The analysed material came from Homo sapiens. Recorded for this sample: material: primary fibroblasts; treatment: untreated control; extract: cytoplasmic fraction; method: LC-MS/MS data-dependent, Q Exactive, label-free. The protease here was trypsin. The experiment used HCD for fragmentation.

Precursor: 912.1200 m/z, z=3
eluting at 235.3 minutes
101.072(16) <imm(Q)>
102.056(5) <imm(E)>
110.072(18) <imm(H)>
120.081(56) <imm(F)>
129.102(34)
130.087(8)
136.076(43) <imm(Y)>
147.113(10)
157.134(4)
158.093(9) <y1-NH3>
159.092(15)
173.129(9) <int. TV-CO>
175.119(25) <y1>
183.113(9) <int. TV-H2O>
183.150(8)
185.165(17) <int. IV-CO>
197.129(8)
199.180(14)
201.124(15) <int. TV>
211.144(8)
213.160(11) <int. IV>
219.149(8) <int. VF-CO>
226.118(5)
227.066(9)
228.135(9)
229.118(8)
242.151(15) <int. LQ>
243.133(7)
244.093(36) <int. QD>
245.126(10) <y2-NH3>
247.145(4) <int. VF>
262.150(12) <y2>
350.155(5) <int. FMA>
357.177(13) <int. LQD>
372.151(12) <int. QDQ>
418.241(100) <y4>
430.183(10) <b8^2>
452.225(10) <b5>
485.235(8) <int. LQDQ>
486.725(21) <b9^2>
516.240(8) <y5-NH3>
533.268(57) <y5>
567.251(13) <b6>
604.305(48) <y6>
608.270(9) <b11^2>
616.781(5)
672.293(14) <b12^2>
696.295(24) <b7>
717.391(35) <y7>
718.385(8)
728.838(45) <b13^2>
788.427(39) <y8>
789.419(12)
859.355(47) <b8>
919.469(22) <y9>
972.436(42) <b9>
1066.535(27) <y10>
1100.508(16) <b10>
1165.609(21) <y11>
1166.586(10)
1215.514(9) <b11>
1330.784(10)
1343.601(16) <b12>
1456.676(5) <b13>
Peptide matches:
1) HGGTVDEYLQDQLIVFMALAN[Deamidated]GVSR [0.99]
PTMs: deamidation on N21
Molecular formula: C120H188N32O39S
Intensity explained: 84%
Organism: Homo sapiens
Neutral mass: 2733.338 Da
Order not fixed by the main ion series: H1-V5, G22-V23